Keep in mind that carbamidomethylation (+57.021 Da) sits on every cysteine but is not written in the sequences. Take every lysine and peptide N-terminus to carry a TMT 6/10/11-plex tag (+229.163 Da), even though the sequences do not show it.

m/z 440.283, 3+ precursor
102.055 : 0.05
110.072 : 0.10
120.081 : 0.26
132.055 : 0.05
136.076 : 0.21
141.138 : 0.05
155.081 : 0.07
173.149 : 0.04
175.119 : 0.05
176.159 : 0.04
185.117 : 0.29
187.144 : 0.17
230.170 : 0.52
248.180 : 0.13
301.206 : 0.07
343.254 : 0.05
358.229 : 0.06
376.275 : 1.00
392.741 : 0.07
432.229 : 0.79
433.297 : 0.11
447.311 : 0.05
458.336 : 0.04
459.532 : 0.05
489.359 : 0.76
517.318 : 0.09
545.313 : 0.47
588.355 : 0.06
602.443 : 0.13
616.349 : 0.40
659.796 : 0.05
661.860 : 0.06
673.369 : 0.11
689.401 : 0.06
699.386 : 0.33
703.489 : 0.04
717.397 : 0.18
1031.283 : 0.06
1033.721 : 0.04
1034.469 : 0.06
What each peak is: [(230.17, "intact tag"), (376.28, "y1"), (432.23, "b2"), (489.36, "y2"), (517.32, "a3"), (545.31, "b3"), (588.36, "a4"), (602.44, "y3"), (616.35, "b4"), (689.40, "a5"), (699.39, "b5-H2O"), (703.49, "y4"), (717.40, "b5")]
Sequence: SDIATLLK, probability 99%
Elemental formula: C54[13C]8H109N11[15N]2O17
Calculated mass: 1317.8273 Da
Share of listed intensity explained: 67%
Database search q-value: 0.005
Protein: Ubiquitin carboxyl-terminal hydrolase 15 (Usp15, Q8R5H1)
Species: Mus musculus
Measured neutral mass: 1317.827 Da
Order taken from the database: S1-D2

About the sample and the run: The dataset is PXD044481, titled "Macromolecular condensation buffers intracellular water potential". Organism: Mus musculus. Sample details: material: primary lung fibroblasts; tmt channels: control, hypoosmotic, hyperosmotic, low temperature, high temperature (duplicates) mixed in one run. The protein sample was treated with trypsin for digestion. Instrument: Q Exactive, HCD.